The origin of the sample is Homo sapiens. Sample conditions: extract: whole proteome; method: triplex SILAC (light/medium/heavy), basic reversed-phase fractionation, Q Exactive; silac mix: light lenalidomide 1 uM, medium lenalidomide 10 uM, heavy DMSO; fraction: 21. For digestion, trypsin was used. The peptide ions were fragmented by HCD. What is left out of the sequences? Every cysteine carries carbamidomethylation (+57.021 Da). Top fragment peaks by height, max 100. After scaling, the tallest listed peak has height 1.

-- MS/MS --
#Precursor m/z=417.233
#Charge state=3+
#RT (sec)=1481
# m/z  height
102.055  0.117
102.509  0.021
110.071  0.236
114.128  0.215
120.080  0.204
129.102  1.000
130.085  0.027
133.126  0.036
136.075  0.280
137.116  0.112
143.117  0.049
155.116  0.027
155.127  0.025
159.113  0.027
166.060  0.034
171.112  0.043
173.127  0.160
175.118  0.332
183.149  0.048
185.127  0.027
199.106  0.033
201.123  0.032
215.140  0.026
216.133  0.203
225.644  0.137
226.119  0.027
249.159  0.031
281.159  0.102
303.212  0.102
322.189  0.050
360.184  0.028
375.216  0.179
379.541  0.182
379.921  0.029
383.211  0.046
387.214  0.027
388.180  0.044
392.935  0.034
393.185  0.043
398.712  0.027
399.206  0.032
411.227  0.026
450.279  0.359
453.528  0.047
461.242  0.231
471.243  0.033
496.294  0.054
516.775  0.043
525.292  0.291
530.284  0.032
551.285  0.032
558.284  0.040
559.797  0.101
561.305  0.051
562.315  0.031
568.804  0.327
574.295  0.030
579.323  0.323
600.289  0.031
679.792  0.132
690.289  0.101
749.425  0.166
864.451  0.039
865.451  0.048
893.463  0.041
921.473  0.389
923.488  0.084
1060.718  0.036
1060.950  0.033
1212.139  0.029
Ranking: {"LSKGDGLEFKR": "99%"}
Molecular formula: C55H92N16O17
Calculated monoisotopic mass: 1248.6826 Da
Organism: Homo sapiens
Observed mass: 1248.677 Da
Order taken from the database: none
Peak labels:
  175.118 y1
  303.212 y2
  450.279 y3
  225.644 y3++
  579.323 y4
  749.425 y6
  375.216 y6++
  864.451 y7
  921.473 y8
  461.242 y8++
  525.292 y9++
  568.804 y10++
  379.541 y10+++
  201.123 b2
  558.284 b6
  561.305 y4-H2O
  281.159 y4-H2O++
  516.775 y9-NH3++
  559.797 y10-H2O++
  173.127 a2
  411.227 precursor-H2O+++
  143.117 int. GL-CO
  171.112 int. GL
  216.133 int. SK
  388.180 int. SKGD
  102.055 immonium E
  120.080 immonium F